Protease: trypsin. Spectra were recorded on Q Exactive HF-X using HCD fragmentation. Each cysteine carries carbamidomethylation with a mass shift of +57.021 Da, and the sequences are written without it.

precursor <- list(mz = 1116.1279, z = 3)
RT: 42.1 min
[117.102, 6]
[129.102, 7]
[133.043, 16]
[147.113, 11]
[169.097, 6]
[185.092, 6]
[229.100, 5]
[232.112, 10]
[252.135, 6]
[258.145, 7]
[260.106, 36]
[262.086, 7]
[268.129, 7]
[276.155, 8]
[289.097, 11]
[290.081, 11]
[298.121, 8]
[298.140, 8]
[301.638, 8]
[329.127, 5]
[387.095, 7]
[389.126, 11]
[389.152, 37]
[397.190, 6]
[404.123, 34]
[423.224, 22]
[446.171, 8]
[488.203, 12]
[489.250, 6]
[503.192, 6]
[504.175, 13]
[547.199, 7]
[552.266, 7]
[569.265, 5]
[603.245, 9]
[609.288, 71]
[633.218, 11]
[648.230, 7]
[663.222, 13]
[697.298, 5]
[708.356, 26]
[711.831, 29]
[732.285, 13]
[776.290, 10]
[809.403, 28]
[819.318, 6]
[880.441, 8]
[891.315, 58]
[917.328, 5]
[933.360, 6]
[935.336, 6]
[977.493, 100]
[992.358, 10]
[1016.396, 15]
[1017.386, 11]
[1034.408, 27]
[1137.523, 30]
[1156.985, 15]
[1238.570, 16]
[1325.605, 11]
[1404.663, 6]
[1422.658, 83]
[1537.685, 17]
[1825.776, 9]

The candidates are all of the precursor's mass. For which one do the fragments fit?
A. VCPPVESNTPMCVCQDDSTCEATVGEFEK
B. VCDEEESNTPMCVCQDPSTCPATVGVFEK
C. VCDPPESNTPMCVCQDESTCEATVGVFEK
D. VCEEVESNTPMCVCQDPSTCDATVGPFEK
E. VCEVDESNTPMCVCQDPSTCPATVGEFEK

E; VCEVDESNTPMCVCQDPSTCPATVGEFEK.

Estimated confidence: 99%
Assigned peaks:
y1-H2O	129.102
immonium C(cam)	133.043
y1	147.113
int. PA	169.097
int. PS	185.092
int. PM	229.100
a2	232.112
y2-H2O	258.145
b2	260.106
int. TC	262.086
y2	276.155
int. CQ	289.097
int. CE	290.081
int. CPA	329.127
b3	389.152
int. CQD	404.123
y3	423.224
int. PSTC	446.171
int. PMCV	488.203
y9++	489.250
int. VCQD	503.192
int. CEVD	504.175
y4	552.266
y10++	569.265
b5	603.245
y5	609.288
int. PMCVC	648.230
y6	708.356
y13++	711.831
b6	732.285
int. PMCVCQ	776.290
y7	809.403
b7	819.318
y8	880.441
b8	933.360
y9	977.493
b9-H2O	1016.396
b9-NH3	1017.386
b9	1034.408
y10	1137.523
y20++	1156.985
y11	1238.570
y12	1325.605
y13	1422.658
y14	1537.685
y16	1825.776